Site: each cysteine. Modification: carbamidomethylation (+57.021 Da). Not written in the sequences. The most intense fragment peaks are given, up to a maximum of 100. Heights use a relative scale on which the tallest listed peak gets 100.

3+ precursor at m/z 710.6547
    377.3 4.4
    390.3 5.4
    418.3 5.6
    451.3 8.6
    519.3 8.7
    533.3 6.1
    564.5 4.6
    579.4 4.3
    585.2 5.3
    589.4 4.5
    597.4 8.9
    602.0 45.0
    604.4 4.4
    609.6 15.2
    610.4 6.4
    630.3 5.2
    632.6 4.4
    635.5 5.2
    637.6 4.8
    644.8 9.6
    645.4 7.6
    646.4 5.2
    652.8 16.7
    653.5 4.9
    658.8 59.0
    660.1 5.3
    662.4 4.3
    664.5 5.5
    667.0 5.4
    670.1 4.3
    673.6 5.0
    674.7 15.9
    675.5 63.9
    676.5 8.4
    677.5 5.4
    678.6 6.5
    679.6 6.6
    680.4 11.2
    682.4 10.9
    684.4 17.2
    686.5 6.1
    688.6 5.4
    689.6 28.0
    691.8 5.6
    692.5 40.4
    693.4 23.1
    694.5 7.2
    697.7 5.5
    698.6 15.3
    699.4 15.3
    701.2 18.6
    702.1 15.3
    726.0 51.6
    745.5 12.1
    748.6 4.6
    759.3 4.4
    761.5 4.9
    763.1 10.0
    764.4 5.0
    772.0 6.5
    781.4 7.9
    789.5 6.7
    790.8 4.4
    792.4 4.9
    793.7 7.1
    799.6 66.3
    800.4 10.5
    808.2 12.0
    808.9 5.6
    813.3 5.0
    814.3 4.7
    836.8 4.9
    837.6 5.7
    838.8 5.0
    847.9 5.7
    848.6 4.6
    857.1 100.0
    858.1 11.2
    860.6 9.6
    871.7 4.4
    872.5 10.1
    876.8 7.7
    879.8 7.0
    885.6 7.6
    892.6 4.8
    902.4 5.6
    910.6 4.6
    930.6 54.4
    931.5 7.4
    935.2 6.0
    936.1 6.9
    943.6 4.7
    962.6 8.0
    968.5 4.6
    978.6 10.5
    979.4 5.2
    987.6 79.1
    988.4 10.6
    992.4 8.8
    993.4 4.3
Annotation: 418.3 (b4+) | 585.2 (y4+) | 602.0 (y10++) | 658.8 (y16+++) | 675.5 (y11++) | 680.4 (b6+) | 726.0 (y12++) | 781.4 (b7+) | 799.6 (y13++) | 857.1 (y14++) | 930.6 (y15++) | 978.6 (b17++ or y16-H2O++) | 987.6 (y16++)
Proposed sequence: GVNFDFTFPSNFGDHCLR
Est. probability: 99%
Mods: only the fixed ones | Formula: C96H132N26O28S | Calculated monoisotopic mass: 2128.9425 Da | Intensity explained: 44%

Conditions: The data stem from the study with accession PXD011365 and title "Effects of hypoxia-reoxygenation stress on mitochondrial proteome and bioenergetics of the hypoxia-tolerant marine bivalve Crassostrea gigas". Taxonomy: Magallana gigas. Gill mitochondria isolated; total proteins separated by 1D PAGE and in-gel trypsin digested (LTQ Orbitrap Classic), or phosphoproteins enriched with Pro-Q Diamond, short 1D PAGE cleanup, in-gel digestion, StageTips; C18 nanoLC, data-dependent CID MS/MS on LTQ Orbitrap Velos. Sample details: material: gill mitochondria; extract: phosphoprotein-enriched mitochondrial proteins. Proteins were subjected to digestion with trypsin. Low-resolution MS/MS; allow 0.5 m/z on fragment masses.